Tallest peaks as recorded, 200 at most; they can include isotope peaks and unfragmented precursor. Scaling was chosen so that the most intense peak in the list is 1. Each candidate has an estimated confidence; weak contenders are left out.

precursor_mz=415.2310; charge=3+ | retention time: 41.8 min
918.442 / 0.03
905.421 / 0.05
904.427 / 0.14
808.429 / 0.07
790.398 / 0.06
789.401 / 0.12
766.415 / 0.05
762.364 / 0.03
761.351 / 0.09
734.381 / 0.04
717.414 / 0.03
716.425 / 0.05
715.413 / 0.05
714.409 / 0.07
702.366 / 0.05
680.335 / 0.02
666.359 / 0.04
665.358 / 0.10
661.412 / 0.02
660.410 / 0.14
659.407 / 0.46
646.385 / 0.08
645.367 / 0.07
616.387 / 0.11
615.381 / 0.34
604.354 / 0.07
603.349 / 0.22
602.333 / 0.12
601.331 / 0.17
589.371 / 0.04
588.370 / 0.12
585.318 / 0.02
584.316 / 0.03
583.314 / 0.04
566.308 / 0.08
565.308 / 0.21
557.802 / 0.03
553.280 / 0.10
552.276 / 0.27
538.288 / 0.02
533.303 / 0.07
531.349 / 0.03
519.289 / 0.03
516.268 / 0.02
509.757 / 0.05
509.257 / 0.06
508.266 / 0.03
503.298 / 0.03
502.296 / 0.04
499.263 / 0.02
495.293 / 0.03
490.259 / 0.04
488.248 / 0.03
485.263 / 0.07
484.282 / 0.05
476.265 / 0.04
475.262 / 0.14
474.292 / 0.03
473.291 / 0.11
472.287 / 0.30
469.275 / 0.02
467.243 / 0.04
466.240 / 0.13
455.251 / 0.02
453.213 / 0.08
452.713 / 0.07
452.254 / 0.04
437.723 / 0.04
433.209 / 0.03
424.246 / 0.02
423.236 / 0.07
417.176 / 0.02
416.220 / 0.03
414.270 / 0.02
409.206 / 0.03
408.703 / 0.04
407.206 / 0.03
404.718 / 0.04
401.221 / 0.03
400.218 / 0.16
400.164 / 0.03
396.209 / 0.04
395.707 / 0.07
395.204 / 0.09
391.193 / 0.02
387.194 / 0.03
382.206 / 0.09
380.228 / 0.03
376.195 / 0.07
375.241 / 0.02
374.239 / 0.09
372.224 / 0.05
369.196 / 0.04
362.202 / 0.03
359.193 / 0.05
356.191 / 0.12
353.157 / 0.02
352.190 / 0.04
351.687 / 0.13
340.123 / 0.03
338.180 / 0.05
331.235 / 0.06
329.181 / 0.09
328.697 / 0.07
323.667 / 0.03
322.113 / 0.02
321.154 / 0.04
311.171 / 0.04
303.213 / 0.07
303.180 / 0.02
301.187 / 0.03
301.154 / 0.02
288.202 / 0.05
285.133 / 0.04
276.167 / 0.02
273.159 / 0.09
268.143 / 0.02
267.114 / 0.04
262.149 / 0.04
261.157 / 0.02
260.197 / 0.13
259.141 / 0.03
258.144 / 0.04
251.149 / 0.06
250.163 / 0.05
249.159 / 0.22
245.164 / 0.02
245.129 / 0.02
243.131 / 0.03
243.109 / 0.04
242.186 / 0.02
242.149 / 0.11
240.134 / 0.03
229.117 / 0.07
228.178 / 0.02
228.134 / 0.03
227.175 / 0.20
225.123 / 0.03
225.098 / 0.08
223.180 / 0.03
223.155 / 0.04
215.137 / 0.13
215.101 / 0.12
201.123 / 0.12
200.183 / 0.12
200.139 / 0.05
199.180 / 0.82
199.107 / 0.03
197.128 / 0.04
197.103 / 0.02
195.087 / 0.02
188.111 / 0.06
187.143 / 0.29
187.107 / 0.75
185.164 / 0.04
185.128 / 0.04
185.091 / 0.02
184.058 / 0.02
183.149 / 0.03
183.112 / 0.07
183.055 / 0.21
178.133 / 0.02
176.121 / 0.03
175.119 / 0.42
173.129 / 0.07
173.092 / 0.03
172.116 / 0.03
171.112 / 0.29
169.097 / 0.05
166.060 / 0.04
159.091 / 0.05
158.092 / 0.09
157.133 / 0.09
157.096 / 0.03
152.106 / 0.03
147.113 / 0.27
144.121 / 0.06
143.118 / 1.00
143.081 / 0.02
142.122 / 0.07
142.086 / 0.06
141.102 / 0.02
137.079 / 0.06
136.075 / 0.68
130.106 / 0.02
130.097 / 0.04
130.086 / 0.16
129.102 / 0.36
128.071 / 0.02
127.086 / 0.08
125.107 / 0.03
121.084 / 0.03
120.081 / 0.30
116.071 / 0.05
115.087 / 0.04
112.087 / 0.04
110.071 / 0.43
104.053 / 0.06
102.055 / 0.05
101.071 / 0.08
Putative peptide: LIIDSHVQYR
Certainty: 0.99
Chemical formula: C56H90N16O16
Intensity explained: 26%
Protein's organism: Drosophila melanogaster
Neutral mass: 1242.671 Da
Labelled peaks: y1 (175.119); y2 (338.180); y3 (466.240); y4 (565.308); y5 (702.366); y5 2+ (351.687); y6 (789.401); y6 2+ (395.204); y7 (904.427); y7 2+ (452.713); y8 2+ (509.257); b2 (227.175); y1-NH3 (158.092); y2-NH3 (321.154); a2 (199.180); DSH-H2O internal (322.113); DSH internal (340.123); imm Q (101.071); imm H (110.071); imm R-NH3 (112.087); imm Y (136.075); imm Y isotope (137.079); y1 isotope (176.121); a2 isotope (200.183); b2 isotope (228.178); y5 2+ isotope (352.190); y6 2+ isotope (395.707); y6 2+ 2nd isotope (396.209); y7 2+ isotope (453.213); y3 isotope (467.243); y8 2+ isotope (509.757); y4 isotope (566.308); y6 isotope (790.398)

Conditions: Sample organism: Drosophila melanogaster. Digestion enzyme: trypsin. The peptide ions were fragmented by HCD; the mass spectrometer was Q Exactive.